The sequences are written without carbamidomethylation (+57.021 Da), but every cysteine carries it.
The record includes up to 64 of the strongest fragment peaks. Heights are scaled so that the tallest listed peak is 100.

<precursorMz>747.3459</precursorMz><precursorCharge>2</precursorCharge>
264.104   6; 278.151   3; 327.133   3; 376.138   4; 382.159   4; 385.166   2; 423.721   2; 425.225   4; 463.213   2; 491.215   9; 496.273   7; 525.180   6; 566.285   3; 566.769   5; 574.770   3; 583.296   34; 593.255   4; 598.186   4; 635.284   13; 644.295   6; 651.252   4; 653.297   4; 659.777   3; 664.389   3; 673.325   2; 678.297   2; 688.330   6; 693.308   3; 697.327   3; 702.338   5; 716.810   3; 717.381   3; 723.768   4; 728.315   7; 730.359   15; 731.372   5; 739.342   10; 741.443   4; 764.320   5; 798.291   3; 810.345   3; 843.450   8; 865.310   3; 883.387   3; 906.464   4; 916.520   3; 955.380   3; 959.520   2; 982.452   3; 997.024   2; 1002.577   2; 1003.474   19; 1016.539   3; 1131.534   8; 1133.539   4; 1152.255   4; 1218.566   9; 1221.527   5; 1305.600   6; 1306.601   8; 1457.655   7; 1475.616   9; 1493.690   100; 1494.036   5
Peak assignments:
278.15 → y2 +MK
425.23 → y3 +F
583.30 → y5 +SA
730.36 → y6 +F
843.45 → y7 +L
1003.47 → y8 +C
1131.53 → y9 +Q
1218.57 → y10 +S
1305.60 → y11 +S
653.30 → y11²⁺
491.22 → b5
651.25 → b6 +C
764.32 → b7 +L
644.30 → y11-H2O²⁺
463.21 → a5
1306.60 → y11 isotope
First choice: TSSSQCLFSAFMK
Probability correct: 99%
Chemical formula: C64H100N16O21S2 | Theoretical neutral mass: 1492.6690 Da | Mass error: +5.5 ppm | Matched intensity: 33% | Precursor neutral mass: 1492.677 Da | Termini: one end was not made by the enzyme

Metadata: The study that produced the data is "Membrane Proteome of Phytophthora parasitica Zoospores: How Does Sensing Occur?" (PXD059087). The sample derives from Phytophthora nicotianae. Proteolysis: trypsin. Note that the instrument was timsTOF Pro.